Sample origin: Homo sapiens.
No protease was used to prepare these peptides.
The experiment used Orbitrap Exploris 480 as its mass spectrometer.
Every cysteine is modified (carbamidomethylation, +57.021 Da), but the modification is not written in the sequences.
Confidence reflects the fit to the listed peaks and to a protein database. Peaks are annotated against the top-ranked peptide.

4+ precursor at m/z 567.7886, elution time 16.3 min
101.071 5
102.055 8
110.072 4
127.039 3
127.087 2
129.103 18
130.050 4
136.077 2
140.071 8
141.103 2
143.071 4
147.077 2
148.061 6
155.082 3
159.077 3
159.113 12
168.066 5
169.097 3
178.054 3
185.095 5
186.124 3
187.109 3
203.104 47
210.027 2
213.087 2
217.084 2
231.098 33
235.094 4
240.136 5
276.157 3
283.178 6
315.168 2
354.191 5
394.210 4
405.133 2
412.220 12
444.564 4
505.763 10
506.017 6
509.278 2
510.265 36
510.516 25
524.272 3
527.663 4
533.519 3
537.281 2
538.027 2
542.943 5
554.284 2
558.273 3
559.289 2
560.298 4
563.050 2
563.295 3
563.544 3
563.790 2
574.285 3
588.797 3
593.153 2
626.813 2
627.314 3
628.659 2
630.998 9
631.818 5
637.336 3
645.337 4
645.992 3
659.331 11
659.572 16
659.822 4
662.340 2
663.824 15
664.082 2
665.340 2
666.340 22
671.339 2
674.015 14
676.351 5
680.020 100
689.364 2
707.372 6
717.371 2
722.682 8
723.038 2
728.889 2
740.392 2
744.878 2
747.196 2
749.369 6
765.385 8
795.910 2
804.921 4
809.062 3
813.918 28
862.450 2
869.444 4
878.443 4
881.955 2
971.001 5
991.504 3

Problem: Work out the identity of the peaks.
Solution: 148.061 y1, 276.157 y2, 203.104 y3^2, 662.340 y5, 749.369 y6, 862.450 y7, 991.504 y8, 560.298 y9^2, 666.340 y11^2, 444.564 y11^3, 765.385 y13^2, 813.918 y14^2, 542.943 y14^3, 878.443 y15^2, 628.659 y16^3, 971.001 y17^2, 680.020 y18^3, 510.265 y18^4, 723.038 y19^3, 231.098 b2, 130.050 y1-H2O, 804.921 y14-H2O^2, 869.444 y15-H2O^2, 213.087 b2-H2O, 563.295 precursor-H2O^4, 127.087 internal PG-CO, 155.082 internal PG, 186.124 internal GK, 217.084 internal SE, 283.178 internal PGK, 315.168 internal GKE, 412.220 internal EPGK, 509.278 internal PGKEP, 102.055 immonium E, 510.516 y18^4+i, 563.544 precursor-H2O^4+i, 563.790 precursor-H2O^4+2i

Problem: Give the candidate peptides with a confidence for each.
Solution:
* TEPGKEPPTPDKEISEKEKE	0.99